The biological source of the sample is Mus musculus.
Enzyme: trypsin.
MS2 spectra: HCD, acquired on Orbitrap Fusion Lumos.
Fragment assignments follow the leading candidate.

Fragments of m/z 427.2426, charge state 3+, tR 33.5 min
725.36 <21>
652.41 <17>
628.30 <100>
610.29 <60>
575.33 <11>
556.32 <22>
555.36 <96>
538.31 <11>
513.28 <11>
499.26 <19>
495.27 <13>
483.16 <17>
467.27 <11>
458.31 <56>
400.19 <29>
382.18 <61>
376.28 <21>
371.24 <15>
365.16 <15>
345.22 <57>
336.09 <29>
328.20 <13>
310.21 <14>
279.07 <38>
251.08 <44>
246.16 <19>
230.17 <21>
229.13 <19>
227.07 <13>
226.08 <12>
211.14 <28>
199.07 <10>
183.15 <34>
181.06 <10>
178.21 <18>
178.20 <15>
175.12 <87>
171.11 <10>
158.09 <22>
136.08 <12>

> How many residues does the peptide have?
Residue count: 11.

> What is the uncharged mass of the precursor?
1278.706 Da; that is (m/z − 1.00728) times 3.

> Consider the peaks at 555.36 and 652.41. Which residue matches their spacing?
A difference of 97.05 is observed; it matches proline (P), residue mass 97.05.

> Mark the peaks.
y(1) +R at 175.12, y(2) +A at 246.16, y(3) +V at 345.22, y(4) +I at 458.31, y(5) +P at 555.36, y(6) +P at 652.41, b(3) +ENR at 400.19, b(4) +L at 513.28, b(5) +D at 628.30, b(6) +P at 725.36, y(1)-NH3 at 158.09, y(2)-NH3 at 229.13, y(3)-NH3 at 328.20, b(2)-H2O at 226.08, b(2)-NH3 at 227.07, b(3)-H2O at 382.18, b(4)-H2O at 495.27, b(5)-H2O at 610.29, VA internal at 171.11, PI-CO internal at 183.15, PI internal at 211.14, PIV internal at 310.21, NRLD internal at 499.26

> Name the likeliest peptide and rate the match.
ENRLDPPIVAR (0.99)

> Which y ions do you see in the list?
y1, y2, y3, y4, y5 and y6.

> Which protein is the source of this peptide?
Coagulation factor V (F5, O88783), residues 1988 to 1998.

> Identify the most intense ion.
m/z 628.30 is identified as b(5), representing the first 5 residues (ENRLD), charge 1+.

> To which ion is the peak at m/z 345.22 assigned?
m/z 345.22 corresponds to y(3), i.e. the last 3 residues (VAR), charge 1+.